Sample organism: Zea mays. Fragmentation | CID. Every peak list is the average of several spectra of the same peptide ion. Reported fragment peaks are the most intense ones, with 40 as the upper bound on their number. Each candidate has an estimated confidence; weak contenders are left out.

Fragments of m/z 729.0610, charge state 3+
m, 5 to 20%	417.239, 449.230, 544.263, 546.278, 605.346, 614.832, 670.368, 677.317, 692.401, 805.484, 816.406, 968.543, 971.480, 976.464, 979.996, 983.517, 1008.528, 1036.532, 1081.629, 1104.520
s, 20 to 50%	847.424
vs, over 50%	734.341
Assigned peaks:
y3 417.239
y4 546.278
y5 677.317
y6 734.341
y7 847.424
y8 976.464
y9 1104.520
y16++ 979.996
y17++ 1036.532
b6 692.401
b7 805.484
b8 968.543
b9 1081.629
b10++ 605.346
y16-NH3++ 971.480
Best candidate: ILQSIHIYLQELGMEEIR (confidence 99%)
PTMs: none
Molecular formula: C98H161N25O29S
Calculated mass: 2184.1613 Da
Explained intensity: 84%
Backbone bonds with an ion: 12 of 17
Order not fixed by the main ion series: Q3-H6, E16-R18